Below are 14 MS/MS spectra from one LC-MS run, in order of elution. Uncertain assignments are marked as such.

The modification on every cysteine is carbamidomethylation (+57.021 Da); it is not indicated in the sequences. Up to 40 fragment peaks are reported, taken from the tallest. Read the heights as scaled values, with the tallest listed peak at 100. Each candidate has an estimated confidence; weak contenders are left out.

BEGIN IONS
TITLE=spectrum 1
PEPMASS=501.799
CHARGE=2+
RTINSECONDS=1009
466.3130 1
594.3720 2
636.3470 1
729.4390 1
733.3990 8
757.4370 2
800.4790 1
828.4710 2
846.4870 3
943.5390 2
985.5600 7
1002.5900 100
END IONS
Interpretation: RIPVQYAR
Reliability: 90%
Elemental formula: C45H75N15O11; Monoisotopic mass: 1001.5770 Da; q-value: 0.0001; Taxon: Flavobacterium johnsoniae; Residues the ladder does not order: none
Fragment matches:
  636.3470 y_5
  733.3990 y_6
  846.4870 y_7
  466.3130 b_4
  594.3720 b_5
  757.4370 b_6
  828.4710 b_7
  729.4390 a_6
  800.4790 a_7
  1002.5900 prec

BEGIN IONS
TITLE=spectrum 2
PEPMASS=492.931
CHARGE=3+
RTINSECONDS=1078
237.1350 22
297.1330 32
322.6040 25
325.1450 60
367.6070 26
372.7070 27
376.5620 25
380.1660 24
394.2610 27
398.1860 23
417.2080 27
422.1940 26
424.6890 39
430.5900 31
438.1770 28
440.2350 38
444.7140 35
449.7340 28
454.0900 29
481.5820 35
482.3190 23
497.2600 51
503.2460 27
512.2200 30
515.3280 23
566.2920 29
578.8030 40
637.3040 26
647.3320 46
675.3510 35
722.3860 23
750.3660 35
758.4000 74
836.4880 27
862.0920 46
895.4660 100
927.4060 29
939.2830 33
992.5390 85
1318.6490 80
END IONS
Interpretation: LAHYPHNENIIR
Reliability: 90%
Elemental formula: C66H101N21O18; Monoisotopic mass: 1475.7633 Da; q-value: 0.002; Taxon: Flavobacterium johnsoniae; Residues the ladder does not order: L1-Y4, H6-N7, N9-R12
Fragment matches:
  515.3280 y_4
  895.4660 y_7
  992.5390 y_8
  417.2080 b_7++

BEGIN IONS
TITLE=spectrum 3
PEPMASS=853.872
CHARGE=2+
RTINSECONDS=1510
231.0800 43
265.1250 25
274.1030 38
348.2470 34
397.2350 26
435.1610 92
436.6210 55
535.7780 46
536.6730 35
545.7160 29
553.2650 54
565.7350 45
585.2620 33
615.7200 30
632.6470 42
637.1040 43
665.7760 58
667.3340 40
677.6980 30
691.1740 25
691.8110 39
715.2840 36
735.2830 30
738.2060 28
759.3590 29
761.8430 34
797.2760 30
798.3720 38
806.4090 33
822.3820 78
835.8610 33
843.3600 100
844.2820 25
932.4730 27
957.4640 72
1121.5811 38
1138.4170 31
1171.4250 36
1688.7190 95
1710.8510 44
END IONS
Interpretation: ADM(+15.99)TSTQIEYSAMSR
Reliability: 60%
Competing matches: other (prob. 40%)
Fragment matches:
  843.3600 y_7
  435.1610 b_4

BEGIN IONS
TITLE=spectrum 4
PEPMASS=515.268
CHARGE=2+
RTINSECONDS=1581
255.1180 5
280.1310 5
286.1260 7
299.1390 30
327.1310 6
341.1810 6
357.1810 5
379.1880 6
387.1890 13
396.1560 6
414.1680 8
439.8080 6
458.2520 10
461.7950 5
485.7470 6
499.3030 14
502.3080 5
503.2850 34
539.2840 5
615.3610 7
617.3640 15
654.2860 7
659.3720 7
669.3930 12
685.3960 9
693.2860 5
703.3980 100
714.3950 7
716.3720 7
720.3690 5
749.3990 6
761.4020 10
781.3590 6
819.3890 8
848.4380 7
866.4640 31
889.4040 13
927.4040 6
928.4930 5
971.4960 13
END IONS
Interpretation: YYSIGEVAK
Reliability: 99%
Elemental formula: C48H72N10O15; Monoisotopic mass: 1028.5179 Da; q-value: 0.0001; Taxon: Flavobacterium johnsoniae; Residues the ladder does not order: G5-K9
Fragment matches:
  503.2850 y_5
  703.3980 y_7
  866.4640 y_8
  327.1310 b_2
  414.1680 b_3
  685.3960 y_7-H2O
  396.1560 b_3-H2O
  299.1390 a_2
  387.1890 int(SIGE)

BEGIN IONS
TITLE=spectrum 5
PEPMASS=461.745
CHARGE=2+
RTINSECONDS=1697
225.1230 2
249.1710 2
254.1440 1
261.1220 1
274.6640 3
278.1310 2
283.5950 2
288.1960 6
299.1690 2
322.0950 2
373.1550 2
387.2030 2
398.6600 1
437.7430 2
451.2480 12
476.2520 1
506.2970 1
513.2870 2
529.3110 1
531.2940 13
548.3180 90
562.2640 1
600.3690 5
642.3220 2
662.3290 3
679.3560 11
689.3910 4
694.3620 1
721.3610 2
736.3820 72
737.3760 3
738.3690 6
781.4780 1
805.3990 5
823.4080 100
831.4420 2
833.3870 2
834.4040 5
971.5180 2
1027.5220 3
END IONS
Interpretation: VSGMPYIR
Reliability: 99%
Elemental formula: C41H67N11O11S; Monoisotopic mass: 921.4742 Da; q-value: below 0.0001; Residues the ladder does not order: P5-R8
Fragment matches:
  548.3180 y_4
  274.6640 y_4++
  679.3560 y_5
  736.3820 y_6
  823.4080 y_7
  531.2940 y_4-NH3
  662.3290 y_5-NH3
  805.3990 y_7-H2O
  261.1220 int(PY)
  373.1550 int(SGMP)

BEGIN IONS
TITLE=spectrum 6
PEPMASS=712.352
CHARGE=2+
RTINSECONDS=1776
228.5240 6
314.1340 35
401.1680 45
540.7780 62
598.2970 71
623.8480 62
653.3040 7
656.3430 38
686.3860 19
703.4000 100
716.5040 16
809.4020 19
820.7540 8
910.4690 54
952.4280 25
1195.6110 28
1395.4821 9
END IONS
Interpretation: DIDGLEKEYDVK
Reliability: 90%
Elemental formula: C62H98N14O24; Monoisotopic mass: 1422.6878 Da; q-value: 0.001; Taxon: Flavobacterium johnsoniae; Residues the ladder does not order: D1-I2, E6-K7, E8-K12
Fragment matches:
  653.3040 y_5
  910.4690 y_7
  540.7780 y_9++
  598.2970 y_10++
  401.1680 b_4

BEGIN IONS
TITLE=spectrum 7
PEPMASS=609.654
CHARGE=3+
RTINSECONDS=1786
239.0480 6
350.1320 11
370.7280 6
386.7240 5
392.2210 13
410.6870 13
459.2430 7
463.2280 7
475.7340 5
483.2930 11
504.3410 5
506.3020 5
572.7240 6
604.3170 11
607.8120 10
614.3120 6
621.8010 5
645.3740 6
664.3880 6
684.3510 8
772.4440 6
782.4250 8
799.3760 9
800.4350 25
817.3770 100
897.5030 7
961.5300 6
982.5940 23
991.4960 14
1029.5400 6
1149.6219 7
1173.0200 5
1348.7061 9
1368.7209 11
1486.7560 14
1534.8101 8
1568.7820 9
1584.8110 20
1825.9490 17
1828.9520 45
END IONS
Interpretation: ELVHLAHPLPCTFHR
Reliability: 90%
Elemental formula: C83H127N25O20S; Monoisotopic mass: 1825.9410 Da; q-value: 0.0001; Taxon: Flavobacterium johnsoniae; Residues the ladder does not order: E1-L2, V3-H4, L5-H7, P10-T12, F13-R15
Fragment matches:
  459.2430 y_3
  817.3770 y_6
  1348.7061 y_11
  1584.8110 y_13
  800.4350 b_7
  897.5030 b_8
  1368.7209 b_12
  799.3760 y_6-H2O
  645.3740 b_6-H2O
  782.4250 b_7-H2O
  772.4440 a_7

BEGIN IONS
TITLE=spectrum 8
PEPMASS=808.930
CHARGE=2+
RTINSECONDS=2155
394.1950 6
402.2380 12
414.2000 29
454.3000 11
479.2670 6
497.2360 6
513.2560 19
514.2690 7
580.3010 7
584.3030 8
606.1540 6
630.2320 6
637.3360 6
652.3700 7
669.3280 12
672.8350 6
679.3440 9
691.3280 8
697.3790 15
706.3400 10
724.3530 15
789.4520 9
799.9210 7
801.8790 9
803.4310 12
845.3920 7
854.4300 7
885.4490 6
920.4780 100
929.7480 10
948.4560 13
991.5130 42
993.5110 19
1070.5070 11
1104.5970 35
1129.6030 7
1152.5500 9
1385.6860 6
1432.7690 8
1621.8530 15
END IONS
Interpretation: IGDQVLAPVPTDYTK
Reliability: 90%
Elemental formula: C73H117N17O24; Monoisotopic mass: 1615.8457 Da; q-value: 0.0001; Taxon: Flavobacterium johnsoniae; Residues the ladder does not order: I1-Q4, P8-V9, P10-K15
Fragment matches:
  724.3530 y_6
  920.4780 y_8
  991.5130 y_9
  1104.5970 y_10
  414.2000 b_4
  394.1950 y_3-NH3
  706.3400 y_6-H2O
  799.9210 prec-H2O++

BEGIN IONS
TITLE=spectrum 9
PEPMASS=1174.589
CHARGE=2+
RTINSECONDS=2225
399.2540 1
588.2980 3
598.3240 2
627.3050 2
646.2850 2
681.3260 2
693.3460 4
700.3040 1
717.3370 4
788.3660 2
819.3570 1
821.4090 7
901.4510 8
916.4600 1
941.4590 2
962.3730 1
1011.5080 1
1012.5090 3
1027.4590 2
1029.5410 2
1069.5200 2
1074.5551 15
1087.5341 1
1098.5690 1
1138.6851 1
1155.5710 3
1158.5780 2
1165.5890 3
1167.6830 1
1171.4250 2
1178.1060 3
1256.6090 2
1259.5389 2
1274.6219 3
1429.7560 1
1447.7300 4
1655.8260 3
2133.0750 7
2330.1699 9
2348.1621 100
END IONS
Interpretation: NTTSALEAIQGSTPGVQISSSSGR
Reliability: 90%
Elemental formula: C95H162N30O39; Monoisotopic mass: 2347.1615 Da; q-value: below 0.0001; Residues the ladder does not order: N1-T2, T3-L6, G11-T13, P14-V16, I18-R24
Fragment matches:
  693.3460 y_7
  821.4090 y_8
  1074.5551 y_11
  1447.7300 y_15
  2133.0750 y_22
  588.2980 b_6
  717.3370 b_7
  788.3660 b_8
  901.4510 b_9
  1029.5410 b_10
  1274.6219 b_13
  1655.8260 b_17
  1158.5780 y_12-NH3
  700.3040 b_7-NH3
  1011.5080 b_10-H2O
  1012.5090 b_10-NH3
  1069.5200 b_11-NH3
  1155.5710 b_12-H2O
  1256.6090 b_13-H2O
  1165.5890 prec-H2O++
  2348.1621 prec

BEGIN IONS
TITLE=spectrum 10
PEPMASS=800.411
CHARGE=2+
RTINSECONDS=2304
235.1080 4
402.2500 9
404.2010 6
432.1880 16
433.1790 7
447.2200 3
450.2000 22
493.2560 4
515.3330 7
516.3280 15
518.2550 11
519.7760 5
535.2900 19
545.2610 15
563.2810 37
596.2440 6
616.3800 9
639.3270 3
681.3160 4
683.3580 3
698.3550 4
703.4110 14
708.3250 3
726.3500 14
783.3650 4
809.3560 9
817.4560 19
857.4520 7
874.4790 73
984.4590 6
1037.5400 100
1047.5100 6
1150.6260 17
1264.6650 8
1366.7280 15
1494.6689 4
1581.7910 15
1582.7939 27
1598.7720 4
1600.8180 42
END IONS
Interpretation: SFTNIYGNSTLNLR
Reliability: 99%
Elemental formula: C70H110N20O23; Monoisotopic mass: 1598.8053 Da; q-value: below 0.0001; Taxon: Flavobacterium johnsoniae; Residues the ladder does not order: S1-F2, N12-R14
Fragment matches:
  402.2500 y_3
  515.3330 y_4
  616.3800 y_5
  703.4110 y_6
  817.4560 y_7
  874.4790 y_8
  1037.5400 y_9
  1150.6260 y_10
  1264.6650 y_11
  683.3580 y_12++
  235.1080 b_2
  450.2000 b_4
  563.2810 b_5
  726.3500 b_6
  783.3650 b_7
  984.4590 b_9
  857.4520 y_8-NH3
  432.1880 b_4-H2O
  433.1790 b_4-NH3
  535.2900 a_5
  698.3550 a_6

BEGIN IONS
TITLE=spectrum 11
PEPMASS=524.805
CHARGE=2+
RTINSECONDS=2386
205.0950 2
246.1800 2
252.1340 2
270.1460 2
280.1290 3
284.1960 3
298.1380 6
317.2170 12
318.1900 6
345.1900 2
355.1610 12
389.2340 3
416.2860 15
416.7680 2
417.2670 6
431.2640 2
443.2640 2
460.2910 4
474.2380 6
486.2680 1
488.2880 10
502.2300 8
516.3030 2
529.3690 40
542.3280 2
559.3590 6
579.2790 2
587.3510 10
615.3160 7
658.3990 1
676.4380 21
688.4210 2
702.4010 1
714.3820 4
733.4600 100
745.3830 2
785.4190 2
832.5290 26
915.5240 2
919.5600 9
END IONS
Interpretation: ESVGFLVAVK
Reliability: 99%
Elemental formula: C49H81N11O14; Monoisotopic mass: 1047.5964 Da; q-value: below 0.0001; Residues the ladder does not order: V9-K10
Fragment matches:
  246.1800 y_2
  317.2170 y_3
  416.2860 y_4
  529.3690 y_5
  676.4380 y_6
  733.4600 y_7
  832.5290 y_8
  416.7680 y_8++
  919.5600 y_9
  298.1380 b_3-H2O
  355.1610 b_4-H2O
  502.2300 b_5-H2O
  615.3160 b_6-H2O
  714.3820 b_7-H2O
  785.4190 b_8-H2O
  205.0950 int(GF)
  284.1960 int(LVA)
  431.2640 int(FLVA)

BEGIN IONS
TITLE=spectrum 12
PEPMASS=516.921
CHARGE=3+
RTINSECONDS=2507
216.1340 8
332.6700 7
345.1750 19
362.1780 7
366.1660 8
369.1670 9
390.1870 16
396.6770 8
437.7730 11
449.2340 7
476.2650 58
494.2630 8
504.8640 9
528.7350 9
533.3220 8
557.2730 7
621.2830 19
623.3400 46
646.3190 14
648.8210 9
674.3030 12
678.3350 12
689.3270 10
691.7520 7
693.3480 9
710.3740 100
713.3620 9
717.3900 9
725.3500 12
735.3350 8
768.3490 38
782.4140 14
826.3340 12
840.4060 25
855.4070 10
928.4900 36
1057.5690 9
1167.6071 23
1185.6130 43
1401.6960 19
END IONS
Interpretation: FSEKEFASFLESK
Reliability: 99%
Elemental formula: C72H105N15O23; Monoisotopic mass: 1547.7508 Da; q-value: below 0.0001; Taxon: Flavobacterium johnsoniae; Residues the ladder does not order: S2-E3, K4-E5, L10-K13
Fragment matches:
  476.2650 y_4
  623.3400 y_5
  710.3740 y_6
  928.4900 y_8
  1185.6130 y_10
  1401.6960 y_12
  621.2830 b_5
  768.3490 b_6
  216.1340 y_2-H2O
  345.1750 y_3-H2O
  693.3480 y_6-NH3
  1167.6071 y_10-H2O
  648.8210 y_11-H2O++
  528.7350 b_9-NH3++

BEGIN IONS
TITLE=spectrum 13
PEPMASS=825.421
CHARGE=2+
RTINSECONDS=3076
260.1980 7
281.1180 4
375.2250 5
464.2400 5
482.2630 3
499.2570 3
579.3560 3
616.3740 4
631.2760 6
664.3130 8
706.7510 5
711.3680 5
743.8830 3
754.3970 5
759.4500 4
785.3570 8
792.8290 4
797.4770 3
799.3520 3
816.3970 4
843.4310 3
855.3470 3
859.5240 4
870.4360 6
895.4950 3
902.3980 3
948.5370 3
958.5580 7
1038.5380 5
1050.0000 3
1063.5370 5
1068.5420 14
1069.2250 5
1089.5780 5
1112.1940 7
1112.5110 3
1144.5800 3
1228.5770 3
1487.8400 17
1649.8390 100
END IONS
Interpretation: YPWNMTLGAIQDLK
Reliability: 90%
Elemental formula: C76H116N18O21S; Monoisotopic mass: 1648.8283 Da; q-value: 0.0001; Taxon: Flavobacterium johnsoniae; Residues the ladder does not order: P2-N4, T6-A9, I10-Q11, L13-K14
Fragment matches:
  260.1980 y_2
  375.2250 y_3
  616.3740 y_5
  958.5580 y_9
  1089.5780 y_10
  743.8830 y_13++
  1649.8390 prec

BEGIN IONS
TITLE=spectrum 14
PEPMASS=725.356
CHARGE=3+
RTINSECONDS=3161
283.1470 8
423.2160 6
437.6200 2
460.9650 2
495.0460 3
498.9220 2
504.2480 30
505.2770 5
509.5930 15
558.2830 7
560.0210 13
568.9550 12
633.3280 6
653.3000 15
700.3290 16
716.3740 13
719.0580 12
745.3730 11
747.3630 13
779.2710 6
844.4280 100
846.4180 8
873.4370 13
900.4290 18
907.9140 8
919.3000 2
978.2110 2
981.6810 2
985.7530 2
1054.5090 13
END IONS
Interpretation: ASGLQTWFYLYPNEEISR
Reliability: 90%
Elemental formula: C101H144N24O30; Monoisotopic mass: 2173.0480 Da; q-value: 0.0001; Taxon: Flavobacterium johnsoniae; Residues the ladder does not order: A1-T6, W7-Y9, E14-R18
Fragment matches:
  633.3280 y_5
  747.3630 y_6
  844.4280 y_7
  504.2480 y_8++
  558.2830 b_6
  1054.5090 b_9
  873.4370 b_8-H2O

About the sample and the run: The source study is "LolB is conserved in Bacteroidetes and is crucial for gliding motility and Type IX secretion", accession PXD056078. Material from Flavobacterium johnsoniae was analysed. Outer membrane fractions of Flavobacterium johnsoniae wild type and lolA1 or lolB1 deletion strains grown in rich CYE medium were compared by label-free proteomics. The aim was to see which outer membrane proteins and lipoproteins, especially gliding and Type IX secretion components, depend on LolA1 and LolB1. Protease used: trypsin. Measurements were performed with timsTOF Pro as the instrument.